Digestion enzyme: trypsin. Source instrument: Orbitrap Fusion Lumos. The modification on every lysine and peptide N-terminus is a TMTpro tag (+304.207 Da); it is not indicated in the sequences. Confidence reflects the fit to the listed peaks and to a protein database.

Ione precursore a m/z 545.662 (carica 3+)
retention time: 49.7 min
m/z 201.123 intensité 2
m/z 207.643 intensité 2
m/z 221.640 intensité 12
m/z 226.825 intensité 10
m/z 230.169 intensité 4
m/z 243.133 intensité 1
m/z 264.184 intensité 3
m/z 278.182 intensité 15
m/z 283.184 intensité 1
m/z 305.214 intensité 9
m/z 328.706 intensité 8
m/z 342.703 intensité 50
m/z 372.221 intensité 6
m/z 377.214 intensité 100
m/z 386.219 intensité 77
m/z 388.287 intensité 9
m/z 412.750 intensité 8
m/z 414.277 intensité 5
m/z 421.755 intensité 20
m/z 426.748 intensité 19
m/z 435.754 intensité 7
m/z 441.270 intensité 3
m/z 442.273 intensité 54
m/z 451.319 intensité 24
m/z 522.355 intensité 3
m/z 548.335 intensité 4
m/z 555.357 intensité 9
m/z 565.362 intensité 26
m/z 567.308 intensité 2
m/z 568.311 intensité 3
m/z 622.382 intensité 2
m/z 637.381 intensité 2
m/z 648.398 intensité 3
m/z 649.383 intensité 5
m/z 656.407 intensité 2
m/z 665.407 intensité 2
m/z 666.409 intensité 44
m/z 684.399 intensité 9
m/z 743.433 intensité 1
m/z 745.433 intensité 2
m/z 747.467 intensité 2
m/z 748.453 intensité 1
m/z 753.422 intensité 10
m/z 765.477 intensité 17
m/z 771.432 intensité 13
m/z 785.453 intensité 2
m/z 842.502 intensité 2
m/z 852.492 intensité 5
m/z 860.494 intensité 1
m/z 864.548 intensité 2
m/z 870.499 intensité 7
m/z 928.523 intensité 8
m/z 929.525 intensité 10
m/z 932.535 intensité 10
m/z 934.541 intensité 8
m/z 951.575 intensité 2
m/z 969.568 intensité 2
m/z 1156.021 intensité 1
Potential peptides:
- HLESVVTNK	very strong, 99%
Modifications: only the fixed ones; Formula: C60[13C]14H125N15[15N]4O21; Intensity explained: 81%; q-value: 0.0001; Observed mass: 1633.964 Da; Residues whose order the peaks leave open: none
What each peak is: 451.32 y1 | 565.36 y2 | 283.18 y2++ | 666.41 y3 | 765.48 y4 | 864.55 y5 | 951.58 y6 | 442.27 b1 | 221.64 b1++ | 555.36 b2 | 278.18 b2++ | 684.40 b3 | 342.70 b3++ | 771.43 b4 | 386.22 b4++ | 870.50 b5 | 435.75 b5++ | 969.57 b6 | 548.34 y2-NH3 | 648.40 y3-H2O | 649.38 y3-NH3 | 747.47 y4-H2O | 748.45 y4-NH3 | 753.42 b4-H2O | 377.21 b4-H2O++ | 852.49 b5-H2O | 426.75 b5-H2O++ | 414.28 a1 | 656.41 a3 | 743.43 a4 | 842.50 a5 | 201.12 VT internal | 243.13 LE internal | 305.21 cleaved tag